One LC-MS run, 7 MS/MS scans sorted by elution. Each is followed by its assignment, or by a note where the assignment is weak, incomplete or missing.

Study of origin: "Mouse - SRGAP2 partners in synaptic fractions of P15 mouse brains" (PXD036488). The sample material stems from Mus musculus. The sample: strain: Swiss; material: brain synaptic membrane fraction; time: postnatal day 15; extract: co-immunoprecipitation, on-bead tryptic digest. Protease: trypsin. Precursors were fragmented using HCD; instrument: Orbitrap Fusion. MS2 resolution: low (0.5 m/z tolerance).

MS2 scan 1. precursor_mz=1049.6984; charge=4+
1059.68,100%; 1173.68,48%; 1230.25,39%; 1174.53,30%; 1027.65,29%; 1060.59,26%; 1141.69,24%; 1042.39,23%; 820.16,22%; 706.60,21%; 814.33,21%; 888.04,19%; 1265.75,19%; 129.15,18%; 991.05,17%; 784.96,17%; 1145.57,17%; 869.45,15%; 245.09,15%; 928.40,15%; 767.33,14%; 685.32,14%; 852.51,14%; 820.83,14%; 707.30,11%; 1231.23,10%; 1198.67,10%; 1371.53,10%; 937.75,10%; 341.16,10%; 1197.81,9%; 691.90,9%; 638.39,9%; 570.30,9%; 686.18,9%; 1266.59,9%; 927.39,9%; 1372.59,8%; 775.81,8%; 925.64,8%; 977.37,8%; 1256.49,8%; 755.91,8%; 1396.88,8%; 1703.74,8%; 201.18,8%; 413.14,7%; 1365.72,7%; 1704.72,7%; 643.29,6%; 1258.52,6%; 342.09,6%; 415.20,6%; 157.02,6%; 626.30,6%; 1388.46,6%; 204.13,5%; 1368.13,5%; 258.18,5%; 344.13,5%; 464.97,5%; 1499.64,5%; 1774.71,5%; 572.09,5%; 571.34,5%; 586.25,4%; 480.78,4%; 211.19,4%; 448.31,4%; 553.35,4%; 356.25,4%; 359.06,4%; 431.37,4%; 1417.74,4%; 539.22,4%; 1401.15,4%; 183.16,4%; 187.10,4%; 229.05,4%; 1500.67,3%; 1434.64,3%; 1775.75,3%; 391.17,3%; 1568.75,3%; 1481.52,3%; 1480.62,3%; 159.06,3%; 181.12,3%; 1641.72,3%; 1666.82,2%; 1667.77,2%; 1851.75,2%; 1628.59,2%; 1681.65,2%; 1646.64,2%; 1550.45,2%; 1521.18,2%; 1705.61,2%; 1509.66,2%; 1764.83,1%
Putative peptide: VGAKGPQQDS[Phospho]DSDDGEALGGNPM[Oxidation]VAGFQDDVDIEDQTHGK
Estimated confidence: possible, 55%
Also possible: VGAKGPQQDSDS[Phospho]DDGEALGGNPM[Oxidation]VAGFQDDVDIEDQTHGK, possible, 40%
Fragment assignments for the first candidate:
a(2) or y(1)-H2O 129.15
b(2) 157.02
y(2)-NH3 187.10
y(2) 204.13
y(3) 341.16
b(4) 356.25
b(5) 413.14
y(5)-NH3 553.35
y(5) 570.30
b(7) 638.39
y(6) 685.32
b(14)-H3PO4 2+ 691.90
b(16)-H3PO4 2+ 784.96
y(7) 814.33
b(17)-H3PO4 2+ or y(23) 3+ 820.83
y(15) 2+ 852.51
b(17) 2+ 869.45
y(16) 2+ 888.04
y(8) 927.39
y(17) 2+ 937.75
b(21)-H3PO4 2+ 991.05
y(9) 1042.39
y(19) 2+ 1059.68
y(10) 1141.69
y(22) 2+ 1173.68
b(25)-H3PO4 2+ 1197.81
y(23) 2+ 1230.25
y(11) 1256.49
y(24) 2+ 1265.75
y(12) 1371.53
y(12) isotope 1372.59
b(14) 1480.62
y(13) 1499.64
y(13) isotope 1500.67
y(14) 1646.64
y(15) 1703.74
y(15) isotope 1704.72
b(35)-H3PO4 2+ 1764.83
y(16) 1774.71
y(16) isotope 1775.75

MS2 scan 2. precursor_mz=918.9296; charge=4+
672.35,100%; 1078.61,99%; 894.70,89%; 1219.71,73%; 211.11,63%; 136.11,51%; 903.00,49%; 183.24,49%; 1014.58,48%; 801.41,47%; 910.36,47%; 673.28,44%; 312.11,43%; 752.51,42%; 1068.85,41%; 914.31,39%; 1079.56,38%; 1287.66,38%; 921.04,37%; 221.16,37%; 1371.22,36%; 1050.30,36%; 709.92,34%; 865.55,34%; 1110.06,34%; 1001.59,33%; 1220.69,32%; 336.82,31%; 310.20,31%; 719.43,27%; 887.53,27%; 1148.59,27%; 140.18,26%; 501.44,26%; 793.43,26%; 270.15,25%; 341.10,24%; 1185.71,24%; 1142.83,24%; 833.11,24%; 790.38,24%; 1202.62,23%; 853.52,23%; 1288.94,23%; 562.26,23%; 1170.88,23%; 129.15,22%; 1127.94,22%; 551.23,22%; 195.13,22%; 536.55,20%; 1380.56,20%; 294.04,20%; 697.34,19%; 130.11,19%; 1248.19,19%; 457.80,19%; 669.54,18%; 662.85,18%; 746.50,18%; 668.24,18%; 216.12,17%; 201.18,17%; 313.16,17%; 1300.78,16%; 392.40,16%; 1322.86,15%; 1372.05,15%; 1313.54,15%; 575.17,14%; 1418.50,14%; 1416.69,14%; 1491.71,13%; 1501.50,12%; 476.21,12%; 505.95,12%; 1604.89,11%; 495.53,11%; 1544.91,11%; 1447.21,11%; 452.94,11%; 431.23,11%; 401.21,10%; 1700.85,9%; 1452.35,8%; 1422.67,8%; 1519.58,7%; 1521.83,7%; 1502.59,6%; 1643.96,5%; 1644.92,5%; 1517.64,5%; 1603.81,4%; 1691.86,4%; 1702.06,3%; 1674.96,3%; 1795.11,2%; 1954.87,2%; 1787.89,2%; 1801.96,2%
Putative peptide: VM[Oxidation]GS[Phospho]PEKSDIYDVGAGQHLELDYASLEPSRQGK
Estimated confidence: possible, 60%
Also possible: VM[Oxidation]GSPEKSDIY[Phospho]DVGAGQHLELDYASLEPSRQGK, unlikely, 10%; VM[Oxidation]GSPEKS[Phospho]DIYDVGAGQHLELDYASLEPSRQGK, unlikely, 5%
Fragment assignments for the first candidate:
y(1)-H2O 129.15
Y immonium 136.11
y(6) 2+ 336.82
y(7) 2+ 401.21
y(8) 2+ 457.80
y(9) 2+ 501.44
y(5) 575.17
y(6) 672.35
y(6) isotope 673.28
b(6) 697.34
b(12) 2+ 709.92
y(20) 3+ 719.43
y(21) 3+ 752.51
y(7) 801.41
y(15) 2+ 853.52
parent-H3PO4 4+ 894.70
y(8) 914.31
y(9) 1001.59
y(18) 2+ 1014.58
y(19) 2+ 1050.30
y(20) 2+ 1078.61
y(21) 2+ 1127.94
y(22) 2+ 1185.71
b(22) 2+ 1219.71
b(24)-H3PO4 2+ 1287.66
b(25)-H2O 2+ 1371.22
b(25) 2+ 1380.56
b(12) 1418.50
b(27)-H3PO4 2+ 1452.35
b(27) 2+ 1501.50
b(13) 1517.64

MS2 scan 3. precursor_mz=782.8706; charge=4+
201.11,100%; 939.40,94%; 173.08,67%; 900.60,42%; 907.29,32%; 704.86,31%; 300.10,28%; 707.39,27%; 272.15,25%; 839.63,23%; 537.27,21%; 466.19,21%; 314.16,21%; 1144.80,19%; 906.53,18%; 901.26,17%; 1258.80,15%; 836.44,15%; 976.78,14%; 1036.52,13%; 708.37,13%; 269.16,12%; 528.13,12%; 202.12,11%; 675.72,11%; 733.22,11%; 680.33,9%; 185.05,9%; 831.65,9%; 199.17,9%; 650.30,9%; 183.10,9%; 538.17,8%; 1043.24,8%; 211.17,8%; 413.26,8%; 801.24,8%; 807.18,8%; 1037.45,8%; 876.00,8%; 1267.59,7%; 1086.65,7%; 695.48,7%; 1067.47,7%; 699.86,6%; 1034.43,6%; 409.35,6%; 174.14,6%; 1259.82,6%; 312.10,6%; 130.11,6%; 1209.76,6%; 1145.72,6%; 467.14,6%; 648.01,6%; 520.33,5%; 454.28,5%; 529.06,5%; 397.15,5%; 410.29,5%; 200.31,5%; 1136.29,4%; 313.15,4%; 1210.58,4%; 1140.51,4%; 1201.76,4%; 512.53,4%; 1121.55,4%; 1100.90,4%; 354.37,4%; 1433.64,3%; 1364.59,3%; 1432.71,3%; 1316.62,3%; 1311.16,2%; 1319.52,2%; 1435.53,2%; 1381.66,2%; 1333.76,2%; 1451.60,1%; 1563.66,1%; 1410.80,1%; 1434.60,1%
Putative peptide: SLLPSDPMPSKNIS[Phospho]LSSEEEAEGLAGHPR
Estimated confidence: possible, 40%
Also possible: SLLPSDPMPSKNISLS[Phospho]SEEEAEGLAGHPR, possible, 40%; SLLPSDPMPSKNISLSS[Phospho]EEEAEGLAGHPR, unlikely, 10%
Fragment assignments for the first candidate:
a(2) 173.08
b(2)-H2O 183.10
b(2) 201.11
y(5) 2+ 269.16
y(2) 272.15
b(3) 314.16
y(7) 2+ 354.37
y(3) 409.35
y(9) 2+ 454.28
y(4) 466.19
y(4) isotope 467.14
y(5)-NH3 520.33
y(15) 3+ 528.13
y(5) 537.27
y(5) isotope 538.17
y(12) 2+ 648.01
y(6) 650.30
y(7) 707.39
y(7) isotope 708.37
y(8) 836.44
y(23) 3+ 839.63
y(26) 3+ or y(18)-H3PO4 2+ 939.40
y(27) 3+ 976.78
y(10) 1036.52
y(10) isotope 1037.45
y(21) 2+ 1144.80
y(23)-H3PO4 2+ 1209.76
y(23) 2+ 1258.80
b(12) 1267.59
y(13)-NH3 1364.59
y(13) 1381.66

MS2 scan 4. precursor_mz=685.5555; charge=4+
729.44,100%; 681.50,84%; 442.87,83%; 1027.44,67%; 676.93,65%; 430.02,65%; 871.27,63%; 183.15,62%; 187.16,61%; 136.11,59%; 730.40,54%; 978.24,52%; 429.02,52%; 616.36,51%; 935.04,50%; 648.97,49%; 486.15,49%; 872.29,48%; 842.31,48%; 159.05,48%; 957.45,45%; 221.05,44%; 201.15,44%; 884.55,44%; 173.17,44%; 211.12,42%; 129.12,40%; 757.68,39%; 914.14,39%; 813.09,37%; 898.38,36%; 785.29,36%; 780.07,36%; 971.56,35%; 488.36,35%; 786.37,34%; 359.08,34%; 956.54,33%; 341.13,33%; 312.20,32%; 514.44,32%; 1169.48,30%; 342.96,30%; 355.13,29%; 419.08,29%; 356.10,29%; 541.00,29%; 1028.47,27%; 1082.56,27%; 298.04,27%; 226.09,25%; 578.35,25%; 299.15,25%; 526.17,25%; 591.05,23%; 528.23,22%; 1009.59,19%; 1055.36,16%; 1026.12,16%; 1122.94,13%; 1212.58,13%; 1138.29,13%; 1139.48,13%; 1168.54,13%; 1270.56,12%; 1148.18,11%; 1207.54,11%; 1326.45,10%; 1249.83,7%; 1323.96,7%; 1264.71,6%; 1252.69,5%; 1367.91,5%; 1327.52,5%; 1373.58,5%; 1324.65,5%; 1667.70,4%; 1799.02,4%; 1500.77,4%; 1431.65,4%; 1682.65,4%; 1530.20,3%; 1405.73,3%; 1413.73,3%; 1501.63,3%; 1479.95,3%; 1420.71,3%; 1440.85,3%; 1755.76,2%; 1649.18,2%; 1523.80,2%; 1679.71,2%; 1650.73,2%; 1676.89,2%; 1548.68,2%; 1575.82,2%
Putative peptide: none found

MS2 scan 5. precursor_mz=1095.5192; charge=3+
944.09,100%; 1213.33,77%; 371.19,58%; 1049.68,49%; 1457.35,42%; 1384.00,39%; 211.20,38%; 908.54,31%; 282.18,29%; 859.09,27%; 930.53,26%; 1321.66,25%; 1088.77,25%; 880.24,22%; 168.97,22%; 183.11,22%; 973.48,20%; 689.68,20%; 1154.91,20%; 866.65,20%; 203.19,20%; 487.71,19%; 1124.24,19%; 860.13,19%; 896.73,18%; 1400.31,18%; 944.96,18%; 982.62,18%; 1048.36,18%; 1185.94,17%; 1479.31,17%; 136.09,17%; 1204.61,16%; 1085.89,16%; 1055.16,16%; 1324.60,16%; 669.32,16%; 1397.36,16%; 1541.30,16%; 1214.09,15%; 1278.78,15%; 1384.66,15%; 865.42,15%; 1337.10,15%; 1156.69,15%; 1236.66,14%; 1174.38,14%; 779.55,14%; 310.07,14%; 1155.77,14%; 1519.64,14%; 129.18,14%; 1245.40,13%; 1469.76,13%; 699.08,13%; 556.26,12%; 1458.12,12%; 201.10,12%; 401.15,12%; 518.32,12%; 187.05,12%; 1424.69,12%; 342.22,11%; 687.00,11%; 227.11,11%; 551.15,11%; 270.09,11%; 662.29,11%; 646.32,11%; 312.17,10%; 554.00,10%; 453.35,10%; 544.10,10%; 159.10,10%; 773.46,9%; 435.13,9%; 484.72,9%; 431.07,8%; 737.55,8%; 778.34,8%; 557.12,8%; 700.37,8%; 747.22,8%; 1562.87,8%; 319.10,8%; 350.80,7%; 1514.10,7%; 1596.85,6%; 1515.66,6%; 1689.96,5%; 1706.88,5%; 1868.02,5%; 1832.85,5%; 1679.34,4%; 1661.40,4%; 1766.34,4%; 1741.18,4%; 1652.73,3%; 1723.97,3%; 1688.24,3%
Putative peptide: RTENYGPRAEVVTQDVAPNPDDPEDFPALA at M+1
Estimated confidence: likely, 65%
Also possible: RTENYGPRAEVVTQDVAPN[Deamidated]PDDPEDFPALA, unlikely, 10%
Fragment assignments for the first candidate:
a(1) 129.18
Y immonium 136.09
y(2) 203.19
y(4) 371.19
b(8) 2+ 487.71
y(5) 518.32
b(5)-H2O 646.32
b(18) 3+ 662.29
b(12) 2+ 687.00
b(13) 2+ 737.55
b(15) 2+ 859.09
b(16) 2+ 908.54
b(17) 2+ 944.09
b(19) 2+ 1049.68
b(10) 1174.38
b(22) 2+ 1213.33
b(25) 2+ 1384.00
y(13) 1397.36
b(26) 2+ 1457.35
y(28) 2+ 1514.10
b(28) 2+ 1541.30

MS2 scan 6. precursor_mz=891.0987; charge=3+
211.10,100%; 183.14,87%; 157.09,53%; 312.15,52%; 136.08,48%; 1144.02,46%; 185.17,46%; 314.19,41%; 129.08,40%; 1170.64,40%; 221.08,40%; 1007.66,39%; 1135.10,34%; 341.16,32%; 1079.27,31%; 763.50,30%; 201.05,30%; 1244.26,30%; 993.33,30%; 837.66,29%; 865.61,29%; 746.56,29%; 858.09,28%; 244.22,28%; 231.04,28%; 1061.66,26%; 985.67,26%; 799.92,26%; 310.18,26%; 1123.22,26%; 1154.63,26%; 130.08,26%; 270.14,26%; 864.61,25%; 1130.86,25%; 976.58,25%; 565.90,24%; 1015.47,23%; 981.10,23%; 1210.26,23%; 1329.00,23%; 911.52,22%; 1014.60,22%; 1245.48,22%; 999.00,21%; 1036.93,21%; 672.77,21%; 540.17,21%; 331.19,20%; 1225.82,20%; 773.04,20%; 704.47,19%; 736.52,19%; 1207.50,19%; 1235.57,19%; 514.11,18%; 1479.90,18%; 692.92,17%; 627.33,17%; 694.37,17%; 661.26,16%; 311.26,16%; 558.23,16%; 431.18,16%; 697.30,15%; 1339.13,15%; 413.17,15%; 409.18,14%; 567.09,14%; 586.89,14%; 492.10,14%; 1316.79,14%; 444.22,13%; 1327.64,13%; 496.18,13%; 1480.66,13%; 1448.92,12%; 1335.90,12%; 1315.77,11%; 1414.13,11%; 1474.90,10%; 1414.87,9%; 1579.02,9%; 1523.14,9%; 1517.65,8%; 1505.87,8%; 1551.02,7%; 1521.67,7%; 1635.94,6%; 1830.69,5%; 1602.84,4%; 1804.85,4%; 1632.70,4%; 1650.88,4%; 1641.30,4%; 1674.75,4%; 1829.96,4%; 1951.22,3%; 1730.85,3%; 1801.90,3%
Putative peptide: ALEAELDAQ[Deamidated]HLSETFDNIDNLSPK
Estimated confidence: possible, 55%
Also possible: ALEAELDAQHLSETFDNIDNLSPK at M+1, unlikely, 15%; ALEAELDAQHLSETFDN[Deamidated]IDNLSPK, unlikely, 15%
Fragment assignments for the first candidate:
y(1)-H2O 129.08
a(2) 157.09
b(2) 185.17
y(2) 244.22
b(3) 314.19
y(3) 331.19
y(4) 444.22
b(5)-H2O 496.18
b(5) 514.11
y(5) 558.23
b(6) 627.33
y(12) 2+ 697.30
b(14)-H2O 2+ 746.56
y(20) 3+ 763.50
y(15) 2+ 865.61
y(9) 1015.47
b(10)-H2O 1061.66
y(19) 2+ or b(10) 1079.27
y(20)-H2O 2+ 1135.10
y(20) 2+ 1144.02
y(21)-H2O 2+ or b(21) 2+ 1170.64
y(22) 2+ 1244.26
y(13) 1479.90

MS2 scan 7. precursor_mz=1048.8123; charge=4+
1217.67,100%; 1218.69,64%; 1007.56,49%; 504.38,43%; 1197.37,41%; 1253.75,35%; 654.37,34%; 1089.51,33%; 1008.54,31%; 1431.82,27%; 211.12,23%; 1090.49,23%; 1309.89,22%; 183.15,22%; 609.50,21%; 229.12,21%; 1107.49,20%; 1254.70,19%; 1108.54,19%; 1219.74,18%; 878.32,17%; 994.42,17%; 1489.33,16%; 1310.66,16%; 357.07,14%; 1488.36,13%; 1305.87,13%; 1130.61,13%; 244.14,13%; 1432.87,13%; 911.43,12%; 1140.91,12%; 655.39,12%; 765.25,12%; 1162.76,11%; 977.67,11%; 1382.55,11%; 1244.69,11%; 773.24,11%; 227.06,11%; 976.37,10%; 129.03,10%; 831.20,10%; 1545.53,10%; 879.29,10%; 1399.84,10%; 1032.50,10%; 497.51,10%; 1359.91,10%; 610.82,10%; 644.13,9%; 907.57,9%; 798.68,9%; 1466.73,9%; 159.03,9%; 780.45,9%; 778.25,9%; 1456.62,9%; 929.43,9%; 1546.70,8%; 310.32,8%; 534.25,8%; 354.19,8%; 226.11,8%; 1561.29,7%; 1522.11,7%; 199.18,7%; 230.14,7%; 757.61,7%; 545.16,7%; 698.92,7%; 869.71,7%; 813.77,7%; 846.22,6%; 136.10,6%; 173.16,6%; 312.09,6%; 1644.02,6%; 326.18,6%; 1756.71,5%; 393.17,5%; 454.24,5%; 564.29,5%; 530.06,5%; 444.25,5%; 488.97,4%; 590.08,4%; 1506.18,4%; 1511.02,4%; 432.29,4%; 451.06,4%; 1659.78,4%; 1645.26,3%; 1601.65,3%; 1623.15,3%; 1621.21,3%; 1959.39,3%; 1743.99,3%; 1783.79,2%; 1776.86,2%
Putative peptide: unidentified